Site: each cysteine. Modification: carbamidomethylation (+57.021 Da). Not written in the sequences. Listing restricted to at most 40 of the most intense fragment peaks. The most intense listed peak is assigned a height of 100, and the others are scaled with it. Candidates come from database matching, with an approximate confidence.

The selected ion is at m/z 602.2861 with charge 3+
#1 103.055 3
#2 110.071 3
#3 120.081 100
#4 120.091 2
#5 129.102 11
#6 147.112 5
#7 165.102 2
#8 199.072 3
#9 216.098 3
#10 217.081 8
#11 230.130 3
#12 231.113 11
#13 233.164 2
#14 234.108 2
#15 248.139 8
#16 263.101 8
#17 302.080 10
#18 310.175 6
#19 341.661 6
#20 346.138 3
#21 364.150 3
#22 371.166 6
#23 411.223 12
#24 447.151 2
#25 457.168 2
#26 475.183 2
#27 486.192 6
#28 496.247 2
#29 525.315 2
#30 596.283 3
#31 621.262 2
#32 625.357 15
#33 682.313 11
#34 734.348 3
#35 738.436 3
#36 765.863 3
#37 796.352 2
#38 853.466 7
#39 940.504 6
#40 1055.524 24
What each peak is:
234.11 → y2
371.17 → y3
486.19 → y4
682.31 → y6
341.66 → y6²⁺
796.35 → y7
216.10 → y2-H2O
217.08 → y2-NH3
346.14 → b3-NH3
475.18 → b4-NH3
621.26 → b5-H2O
734.35 → b6-H2O
496.25 → b8-H2O²⁺
248.14 → a2
596.28 → p-H2O³⁺
364.15 → int(FSE)
110.07 → Imm-H
120.08 → Imm-F
Shortlist:
1. QFSEFLKENPVDHQS, 90%
Modified residues: none | Molecular formula: C80H117N21O27 | Monoisotopic mass: 1803.8428 Da | Error: -3.5 ppm | Taxon: Liquorilactobacillus hordei | Measured neutral mass: 1803.836 Da | Residues whose order the peaks leave open: Q1-E8, P10-V11, Q14-S15
Likely co-fragmented peptide: FNSDITLTYK, charge 2, m/z 601.31; its peaks: y1 147.11, y2 310.18, y3 411.22, y5 625.36, y6 738.44, y7 853.47

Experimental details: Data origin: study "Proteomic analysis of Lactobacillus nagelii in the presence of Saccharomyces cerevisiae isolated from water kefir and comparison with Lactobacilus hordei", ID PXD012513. The sample: organism: Liquorilactobacillus hordei; strain: TMW 1.1822; material: whole culture cells; treatment: none (single culture); time: 10 hour; medium: water kefir medium. The digesting enzyme was trypsin. Spectra from Q Exactive HF, fragmentation method HCD.